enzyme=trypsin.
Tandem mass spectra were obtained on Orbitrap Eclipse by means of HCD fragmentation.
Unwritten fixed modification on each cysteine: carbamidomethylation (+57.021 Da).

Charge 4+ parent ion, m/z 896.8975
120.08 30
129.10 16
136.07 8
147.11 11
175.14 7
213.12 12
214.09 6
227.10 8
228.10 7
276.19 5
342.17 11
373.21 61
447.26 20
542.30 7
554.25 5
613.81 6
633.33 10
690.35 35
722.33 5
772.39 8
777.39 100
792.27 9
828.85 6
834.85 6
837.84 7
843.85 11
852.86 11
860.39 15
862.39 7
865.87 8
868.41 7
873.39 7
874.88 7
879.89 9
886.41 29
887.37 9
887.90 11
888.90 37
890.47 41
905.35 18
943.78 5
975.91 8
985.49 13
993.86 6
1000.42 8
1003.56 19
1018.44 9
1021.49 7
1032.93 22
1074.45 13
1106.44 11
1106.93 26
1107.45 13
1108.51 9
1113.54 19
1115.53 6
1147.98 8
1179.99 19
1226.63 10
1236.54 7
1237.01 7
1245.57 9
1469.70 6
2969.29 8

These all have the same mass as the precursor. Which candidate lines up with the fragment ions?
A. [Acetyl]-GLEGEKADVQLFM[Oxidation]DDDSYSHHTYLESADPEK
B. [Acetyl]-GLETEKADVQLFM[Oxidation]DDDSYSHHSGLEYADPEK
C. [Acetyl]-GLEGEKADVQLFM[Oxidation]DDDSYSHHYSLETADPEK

Answer: B ([Acetyl]-GLETEKADVQLFM[Oxidation]DDDSYSHHSGLEYADPEK).

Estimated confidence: 0.99
Fragment annotation: 120.08 [Imm-F], 129.10 [y1-H2O], 136.07 [Imm-Y], 147.11 [y1], 213.12 [b2], 342.17 [b3], 373.21 [y3], 554.25 [b5-H2O], 613.81 [b11++], 722.33 [y6], 860.39 [y15++], 868.41 [b8-H2O], 886.41 [b8], 985.49 [b9], 1021.49 [y9], 1032.93 [y18++], 1074.45 [y19-CH4SO++], 1106.44 [y19++], 1108.51 [y10], 1113.54 [b10], 1147.98 [y20-CH4SO++], 1179.99 [y20++], 1226.63 [b11], 1236.54 [y21++], 1245.57 [y11]